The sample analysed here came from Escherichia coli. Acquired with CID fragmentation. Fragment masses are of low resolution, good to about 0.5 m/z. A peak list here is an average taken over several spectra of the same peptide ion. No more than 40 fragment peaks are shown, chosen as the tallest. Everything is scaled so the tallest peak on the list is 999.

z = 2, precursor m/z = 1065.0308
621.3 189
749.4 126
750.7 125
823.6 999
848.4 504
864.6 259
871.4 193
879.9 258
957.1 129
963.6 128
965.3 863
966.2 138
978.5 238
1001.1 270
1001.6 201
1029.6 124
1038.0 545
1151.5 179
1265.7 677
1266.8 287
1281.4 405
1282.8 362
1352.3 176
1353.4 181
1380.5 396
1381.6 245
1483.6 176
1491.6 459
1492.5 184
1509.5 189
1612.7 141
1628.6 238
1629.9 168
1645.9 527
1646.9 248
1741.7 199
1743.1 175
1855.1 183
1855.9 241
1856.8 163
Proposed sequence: SIGLIHQDNSTDAMEEIKK [99%]
PTMs: none
Calculated monoisotopic mass: 2128.0470 Da
Share of listed intensity explained: 69%
Bond coverage: 12 of 18
Protein: ATP-dependent Clp protease ATP-binding subunit ClpA (clpA, P0ABH9)
Protein's organism: Escherichia coli
What each peak is:
621.3 189 b6+
749.4 126 b7+
750.7 125 unassigned
823.6 999 y14++
848.4 504 y7+
864.6 259 b8+
871.4 193 unassigned
879.9 258 y15++
957.1 129 unassigned
963.6 128 y8+
965.3 863 y17++
966.2 138 unassigned
978.5 238 b9+
1001.1 270 unassigned
1001.6 201 unassigned
1029.6 124 unassigned
1038.0 545 unassigned
1151.5 179 y10+
1265.7 677 y11+
1266.8 287 y11+ 13C
1281.4 405 b12+
1282.8 362 unassigned
1352.3 176 unassigned
1353.4 181 unassigned
1380.5 396 y12+
1381.6 245 y12+ 13C
1483.6 176 b14+
1491.6 459 y13-NH3+
1492.5 184 y13-NH3+ 13C
1509.5 189 unassigned
1612.7 141 b15+
1628.6 238 y14-NH3+
1629.9 168 unassigned
1645.9 527 y14+
1646.9 248 y14+ 13C
1741.7 199 b16+
1743.1 175 unassigned
1855.1 183 unassigned
1855.9 241 unassigned
1856.8 163 unassigned